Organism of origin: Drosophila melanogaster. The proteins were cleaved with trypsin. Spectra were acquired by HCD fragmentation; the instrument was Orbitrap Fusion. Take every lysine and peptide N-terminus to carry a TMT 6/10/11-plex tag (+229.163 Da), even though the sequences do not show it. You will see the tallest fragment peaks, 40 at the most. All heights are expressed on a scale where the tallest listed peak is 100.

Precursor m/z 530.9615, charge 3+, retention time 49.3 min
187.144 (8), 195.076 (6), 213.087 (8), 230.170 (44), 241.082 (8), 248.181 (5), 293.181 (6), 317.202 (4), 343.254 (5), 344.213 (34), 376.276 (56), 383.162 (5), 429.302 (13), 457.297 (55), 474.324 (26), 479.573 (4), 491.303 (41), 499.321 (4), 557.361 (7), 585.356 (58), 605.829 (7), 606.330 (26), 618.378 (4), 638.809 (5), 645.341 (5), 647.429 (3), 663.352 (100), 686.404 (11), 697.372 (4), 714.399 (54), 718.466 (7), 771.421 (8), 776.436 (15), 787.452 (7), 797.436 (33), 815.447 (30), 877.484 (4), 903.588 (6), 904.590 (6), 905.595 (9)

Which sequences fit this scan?
NLQETLGDDK (confidence 0.99)

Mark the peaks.
mz,ion
376.276,y1 +K
491.303,y2 +D
606.330,y3 +D
663.352,y4 +G
776.436,y5 +L
877.484,y6 +T
344.213,b1 +N
457.297,b2 +L
585.356,b3 +Q
714.399,b4 +E
815.447,b5 +T
645.341,y4-H2O
697.372,b4-NH3
797.436,b5-H2O
429.302,a2
557.361,a3
686.404,a4
787.452,a5
230.170,whole tag

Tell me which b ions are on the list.
b1, b2, b3, b4 and b5.

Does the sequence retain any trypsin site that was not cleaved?
No missed cleavages.